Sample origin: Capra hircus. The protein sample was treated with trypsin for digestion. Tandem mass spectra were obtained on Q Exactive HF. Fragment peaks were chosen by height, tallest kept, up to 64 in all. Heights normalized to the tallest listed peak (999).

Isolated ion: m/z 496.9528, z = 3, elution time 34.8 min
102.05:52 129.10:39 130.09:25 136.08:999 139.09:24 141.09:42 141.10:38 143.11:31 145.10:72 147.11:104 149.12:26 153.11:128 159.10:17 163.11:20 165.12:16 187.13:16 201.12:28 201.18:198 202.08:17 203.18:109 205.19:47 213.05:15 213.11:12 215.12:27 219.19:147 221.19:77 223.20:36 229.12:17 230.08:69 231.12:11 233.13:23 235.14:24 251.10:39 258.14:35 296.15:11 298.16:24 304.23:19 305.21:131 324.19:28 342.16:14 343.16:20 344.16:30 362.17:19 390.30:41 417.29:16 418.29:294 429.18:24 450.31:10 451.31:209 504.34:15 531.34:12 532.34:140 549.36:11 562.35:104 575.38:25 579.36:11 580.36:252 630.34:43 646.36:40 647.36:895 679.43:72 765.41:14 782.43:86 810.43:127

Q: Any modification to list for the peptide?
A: Yes. Mods: an iTRAQ 8-plex tag on the N-terminus and an iTRAQ 8-plex tag on K7.

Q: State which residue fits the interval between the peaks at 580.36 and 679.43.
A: Gap: 99.07 | Match: valine (V) | Residue mass: 99.07

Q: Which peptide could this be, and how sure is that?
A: (itraq8)-INDYVEK(itraq8)
Est. probability: 0.99

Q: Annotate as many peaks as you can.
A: imm. E (102.05); imm. Y (136.08); ND-CO internal (202.08); VE internal (229.12); ND internal (230.08); intact tag (305.21); a1 (390.30); b1 (418.29); y1 (451.31); a2 (504.34); b2 (532.34); y2-H2O (562.35); y2 (580.36); b3-NH3 (630.34); b3 (647.36); y3 (679.43); a4 (782.43); b4 (810.43)